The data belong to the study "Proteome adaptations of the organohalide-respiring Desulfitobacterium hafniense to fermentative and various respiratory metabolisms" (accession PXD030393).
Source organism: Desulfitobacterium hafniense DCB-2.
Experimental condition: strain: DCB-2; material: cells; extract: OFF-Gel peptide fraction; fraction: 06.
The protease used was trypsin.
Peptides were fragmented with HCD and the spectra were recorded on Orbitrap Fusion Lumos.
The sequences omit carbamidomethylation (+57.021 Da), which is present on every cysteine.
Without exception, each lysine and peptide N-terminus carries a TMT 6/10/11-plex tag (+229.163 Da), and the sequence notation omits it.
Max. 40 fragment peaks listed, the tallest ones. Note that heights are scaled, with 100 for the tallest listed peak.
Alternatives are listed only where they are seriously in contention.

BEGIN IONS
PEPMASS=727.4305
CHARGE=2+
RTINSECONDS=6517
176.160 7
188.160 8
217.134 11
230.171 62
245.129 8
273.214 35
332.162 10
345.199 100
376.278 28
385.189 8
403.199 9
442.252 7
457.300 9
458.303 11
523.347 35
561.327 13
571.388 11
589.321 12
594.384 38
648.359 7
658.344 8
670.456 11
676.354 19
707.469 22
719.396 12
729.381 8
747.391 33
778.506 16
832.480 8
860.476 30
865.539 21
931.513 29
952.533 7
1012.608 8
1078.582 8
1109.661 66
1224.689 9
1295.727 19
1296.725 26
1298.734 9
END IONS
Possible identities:
1. DPFSALAFK (prob. 0.99)
Mods: only the fixed ones
Calculated mass: 1452.8382 Da
Mass error: +5.6 ppm
Backbone bonds with an ion: 8 of 8
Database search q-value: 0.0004
From protein: Elongation factor G (fusA, B8G1W3)
Position in protein: 306-314
Species: Desulfitobacterium hafniense
Neutral mass: 1452.846 Da
Residues the ladder does not order: none
Matched peaks: 345.199 b1; 1109.661 y8; 230.171 intact tag; 594.384 y3; 523.347 y2; 747.391 b5; 860.476 b6; 931.513 b7; 376.278 y1; 707.469 y4; 865.539 y6; 676.354 b4; 778.506 y5; 561.327 a3; 589.321 b3; 719.396 a5; 217.134 internal PF-28; 332.162 internal PFS; 403.199 internal PFSA; 832.480 a6; 1078.582 b8; 1012.608 y7; 729.381 b5-18; 658.344 b4-18; 245.129 internal PF; 442.252 b2; 648.359 a4